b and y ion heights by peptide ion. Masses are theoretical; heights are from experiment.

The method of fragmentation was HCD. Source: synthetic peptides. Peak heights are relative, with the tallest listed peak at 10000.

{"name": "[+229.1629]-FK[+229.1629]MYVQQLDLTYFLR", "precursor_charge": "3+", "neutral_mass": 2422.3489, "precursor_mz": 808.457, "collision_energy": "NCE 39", "mass_to_charge": [1689.867, 1558.826, 1395.763, 1296.695, 1255.727, 1168.636, 1127.669, 1125.126, 1040.578, 1028.600, 1024.066, 927.493, 913.518, 865.537, 862.994, 812.466, 806.452, 748.939, 734.497, 699.382, 692.397, 628.367, 598.335, 564.338, 514.804, 435.271, 433.272, 377.239, 367.752, 288.203, 175.119], "height": [600, 1000, 1400, 2500, 800, 2300, 1500, 600, 3401, 2100, 600, 4099, 700, 1600, 1000, 9199, 6001, 1400, 1200, 2200, 3899, 6001, 1400, 4700, 10000, 1100, 4800, 1899, 2800, 900, 6699], "annotation": ["y13", "y12", "y11", "y10", "b6", "y9", "b5", "b14++", "y8", "b4", "y14++", "y7", "b11++", "b3", "b10++", "y6", "b9++", "b8++", "b2", "y5", "b7++", "b6++", "y4", "b5++", "b4++", "y3", "b3++", "b1", "b2++", "y2", "y1"]}

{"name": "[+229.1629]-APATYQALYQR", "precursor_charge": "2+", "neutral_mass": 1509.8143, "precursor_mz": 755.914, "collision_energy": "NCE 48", "mass_to_charge": [1210.621, 1113.569, 1042.532, 941.484, 932.504, 861.467, 778.421, 733.408, 650.362, 579.325, 570.345, 469.297, 466.241, 398.260, 303.178, 301.207, 175.119], "height": [1000, 400, 300, 700, 600, 2200, 700, 2400, 1000, 800, 6699, 2600, 1100, 900, 1300, 10000, 6499], "annotation": ["y10", "y9", "y8", "y7", "b7", "b6", "y6", "b5", "y5", "y4", "b4", "b3", "y3", "b2", "y2", "b1", "y1"]}

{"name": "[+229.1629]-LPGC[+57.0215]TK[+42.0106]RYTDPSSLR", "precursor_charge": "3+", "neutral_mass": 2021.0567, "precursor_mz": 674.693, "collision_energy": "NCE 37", "mass_to_charge": [938.458, 928.512, 867.938, 840.412, 824.422, 758.407, 732.379, 683.360, 657.359, 559.320, 542.810, 497.328, 462.267, 375.235, 343.254, 288.203, 175.119], "height": [400, 100, 300, 800, 100, 200, 4199, 100, 300, 10000, 300, 300, 100, 100, 3000, 200, 1899], "annotation": ["y8", "b6", "b13++", "y14++", "b12++", "b5", "b10++", "y11++", "b4", "y5", "b7++", "b3", "y4", "y3", "b1", "y2", "y1"]}

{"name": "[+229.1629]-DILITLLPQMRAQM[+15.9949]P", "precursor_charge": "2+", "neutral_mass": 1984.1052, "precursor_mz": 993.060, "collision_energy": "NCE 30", "mass_to_charge": [1414.755, 1301.670, 1087.539, 1011.665, 974.455, 935.528, 898.581, 862.010, 785.497, 684.449, 571.365, 458.281, 345.197], "height": [1500, 3101, 3301, 6802, 5000, 3601, 5801, 1899, 4500, 8198, 10000, 3401, 4800], "annotation": ["y12", "y11", "y9", "b7", "y8", "b14++", "b6", "b13++", "b5", "b4", "b3", "b2", "b1"]}

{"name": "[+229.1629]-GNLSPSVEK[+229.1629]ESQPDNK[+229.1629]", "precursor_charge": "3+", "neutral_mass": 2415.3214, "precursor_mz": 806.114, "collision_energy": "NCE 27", "mass_to_charge": [1046.532, 1013.547, 964.012, 952.012, 917.489, 908.496, 884.504, 857.972, 830.457, 793.943, 785.435, 766.920, 750.427, 702.398, 685.906, 601.351, 514.319, 490.319, 401.235, 376.276, 287.192], "height": [1333, 2000, 3999, 1333, 2000, 3333, 667, 4666, 667, 2000, 1333, 667, 2666, 10000, 1333, 3999, 2000, 7334, 2000, 1333, 667], "annotation": ["y7", "b8", "b14++", "y13++", "y6", "y12++", "b7", "b12++", "y5", "b11++", "b6", "y9++", "b10++", "y4", "b9++", "b4", "b3", "y2", "b2", "y1", "b1"]}

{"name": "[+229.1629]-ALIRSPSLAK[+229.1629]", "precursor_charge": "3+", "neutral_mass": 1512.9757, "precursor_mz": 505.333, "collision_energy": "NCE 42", "mass_to_charge": [1138.715, 1067.677, 954.593, 831.514, 744.482, 683.477, 647.429, 607.395, 569.861, 560.397, 550.853, 534.342, 527.375, 494.311, 477.800, 447.313, 414.291, 385.758, 376.276, 372.744, 342.242, 301.207], "height": [200, 100, 200, 1500, 3401, 200, 3201, 700, 700, 3000, 500, 700, 3999, 300, 900, 10000, 10000, 1200, 7598, 800, 7300, 6499], "annotation": ["b9", "b8", "b7", "y6", "y5", "b4", "y4", "y9++", "b9++", "y3", "y8++", "b8++", "b3", "y7++", "b7++", "y2", "b2", "b5++", "y1", "y5++", "b4++", "b1"]}

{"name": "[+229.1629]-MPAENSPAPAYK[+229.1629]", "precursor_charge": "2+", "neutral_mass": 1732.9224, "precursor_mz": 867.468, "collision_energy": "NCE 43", "mass_to_charge": [1373.726, 1076.594, 1027.508, 962.551, 956.471, 875.519, 859.418, 778.466, 772.386, 707.429, 658.343, 610.376, 539.339, 529.301, 458.263, 376.276, 361.211], "height": [200, 200, 400, 500, 300, 2700, 1400, 1200, 2000, 10000, 2100, 1400, 4900, 1500, 1300, 5601, 9600], "annotation": ["y11", "y8", "b8", "y7", "b7", "y6", "b6", "y5", "b5", "y4", "b4", "y3", "y2", "b3", "b2", "y1", "b1"]}

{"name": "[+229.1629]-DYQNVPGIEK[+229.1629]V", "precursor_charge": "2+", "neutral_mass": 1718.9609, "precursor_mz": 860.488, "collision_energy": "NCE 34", "mass_to_charge": [1375.778, 1245.631, 1212.715, 1116.589, 1084.656, 1003.505, 970.613, 946.483, 871.545, 849.430, 801.948, 774.492, 750.362, 717.471, 636.319, 604.387, 508.260, 475.344, 436.276, 345.197], "height": [300, 300, 300, 300, 500, 300, 700, 100, 10000, 5298, 1000, 700, 7002, 400, 2300, 1400, 1700, 2300, 100, 3501], "annotation": ["y10", "b9", "y9", "b8", "y8", "b7", "y7", "b6", "y6", "b5", "b10++", "y5", "b4", "y4", "b3", "y3", "b2", "y2", "y6++", "b1"]}